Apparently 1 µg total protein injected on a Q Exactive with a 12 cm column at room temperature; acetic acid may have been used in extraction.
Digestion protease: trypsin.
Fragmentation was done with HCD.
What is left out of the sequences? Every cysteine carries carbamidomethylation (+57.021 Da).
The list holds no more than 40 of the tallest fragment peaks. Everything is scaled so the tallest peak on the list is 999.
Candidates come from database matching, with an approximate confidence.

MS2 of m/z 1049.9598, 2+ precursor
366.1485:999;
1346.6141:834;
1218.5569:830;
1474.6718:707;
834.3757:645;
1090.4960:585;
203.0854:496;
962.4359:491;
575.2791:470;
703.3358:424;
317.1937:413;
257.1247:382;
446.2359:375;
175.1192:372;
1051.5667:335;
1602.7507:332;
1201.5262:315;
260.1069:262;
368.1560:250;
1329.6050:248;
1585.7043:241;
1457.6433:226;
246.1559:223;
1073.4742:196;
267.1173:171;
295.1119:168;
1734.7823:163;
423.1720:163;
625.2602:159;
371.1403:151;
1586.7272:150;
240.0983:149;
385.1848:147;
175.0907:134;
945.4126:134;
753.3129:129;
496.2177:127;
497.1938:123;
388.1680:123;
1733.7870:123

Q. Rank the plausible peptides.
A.
* MAYMQQQQQQMQEEAAR | 99%

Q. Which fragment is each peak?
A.
- 366.1485: b3
- 1346.6141: y11
- 1218.5569: y10
- 1474.6718: y12
- 834.3757: y7
- 1090.4960: y9
- 203.0854: b2
- 962.4359: y8
- 575.2791: y5
- 703.3358: y6
- 317.1937: y3
- 257.1247: int. QQ
- 446.2359: y4
- 175.1192: y1
- 1201.5262: y10-NH3
- 260.1069: int. MQ
- 1585.7043: y13-NH3
- 1457.6433: y12-NH3
- 246.1559: y2
- 1073.4742: y9-NH3
- 267.1173: int. YM-CO
- 295.1119: int. YM
- 1734.7823: y14+i
- 423.1720: int. YMQ
- 385.1848: int. QQQ
- 175.0907: a2
- 945.4126: y8-NH3
- 753.3129: b6
- 497.1938: b4
- 388.1680: int. MQQ
- 1733.7870: y14

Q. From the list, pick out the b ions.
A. b2, b3, b4 and b6.

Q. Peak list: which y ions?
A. y1, y2, y3, y4, y5, y6, y7, y8, y9, y10, y11, y12 and y14.